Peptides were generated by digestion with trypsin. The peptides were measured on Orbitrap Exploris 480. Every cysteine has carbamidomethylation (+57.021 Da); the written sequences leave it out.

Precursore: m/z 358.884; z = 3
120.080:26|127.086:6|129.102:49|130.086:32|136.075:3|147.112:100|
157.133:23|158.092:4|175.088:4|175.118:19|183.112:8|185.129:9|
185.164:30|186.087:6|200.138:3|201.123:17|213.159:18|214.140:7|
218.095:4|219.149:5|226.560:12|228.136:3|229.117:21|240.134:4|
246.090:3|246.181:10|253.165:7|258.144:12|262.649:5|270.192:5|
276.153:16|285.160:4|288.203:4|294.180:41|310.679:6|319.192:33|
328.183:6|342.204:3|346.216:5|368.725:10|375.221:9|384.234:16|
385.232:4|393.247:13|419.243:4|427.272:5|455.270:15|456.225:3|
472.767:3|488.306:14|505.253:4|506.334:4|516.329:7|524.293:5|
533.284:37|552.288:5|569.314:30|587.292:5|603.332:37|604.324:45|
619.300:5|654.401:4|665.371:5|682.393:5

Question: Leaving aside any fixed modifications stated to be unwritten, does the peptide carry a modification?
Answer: No modifications to list.

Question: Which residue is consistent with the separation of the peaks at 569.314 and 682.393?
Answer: The step is 113.079; leucine or isoleucine (L/I) has residue mass 113.084 and matches it.

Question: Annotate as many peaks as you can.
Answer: 120.080 -> imm. F, 127.086 -> b2-NH3^2, 129.102 -> y1-H2O, 130.086 -> y1-NH3, 147.112 -> y1, 228.136 -> b4^2, 253.165 -> b2-NH3, 270.192 -> b2, 276.153 -> b5-H2O^2, 285.160 -> b5^2, 294.180 -> y2, 384.234 -> b3, 393.247 -> y3, 455.270 -> b4, 472.767 -> y8-NH3^2, 506.334 -> y4, 552.288 -> b5-NH3, 569.314 -> b5, 654.401 -> a6, 665.371 -> b6-NH3, 682.393 -> b6

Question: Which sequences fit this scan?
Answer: IRNANLVFK (prob. 99%)